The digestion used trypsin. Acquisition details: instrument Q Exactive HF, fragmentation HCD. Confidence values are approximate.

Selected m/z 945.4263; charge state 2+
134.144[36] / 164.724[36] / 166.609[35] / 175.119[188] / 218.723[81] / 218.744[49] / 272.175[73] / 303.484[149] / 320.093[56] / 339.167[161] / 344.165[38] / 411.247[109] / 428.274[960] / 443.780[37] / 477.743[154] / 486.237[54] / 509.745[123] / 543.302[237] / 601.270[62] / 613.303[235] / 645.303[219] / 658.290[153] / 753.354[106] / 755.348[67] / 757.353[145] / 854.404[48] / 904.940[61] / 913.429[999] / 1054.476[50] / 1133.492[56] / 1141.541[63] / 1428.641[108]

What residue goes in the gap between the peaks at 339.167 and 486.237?
The two peaks differ by 147.070; this matches phenylalanine (F), residue mass 147.068.

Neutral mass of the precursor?
1888.838 Da, which is the difference m/z − 1.00728 multiplied by 2.

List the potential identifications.
  [Gln->pyro-Glu]-QNLFDGVDM[Oxidation]VNDDPRR, 99%

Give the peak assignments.
precursor-CH4SO++ 913.429 | y3+ 428.274 | y4+ 543.302 | y11-CH4SO++ 613.303 | y11++ 645.303 | y1+ 175.119 | b3+ 339.167 | y8-CH4SO++ 477.743 | b6+ 658.290 | b7+ 757.353 | y8++ 509.745 | y3-NH3+ 411.247 | y6-NH3+ 755.348 | b5+ 601.270 | y9+ 1133.492 | b4+ 486.237 | y7-NH3+ 854.404

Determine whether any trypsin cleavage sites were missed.
1 (after R15).

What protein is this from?
Fatty acid synthase (FASN1, B7Z001), residues 162 to 177; the same sequence is also encoded elsewhere (other genes: 1).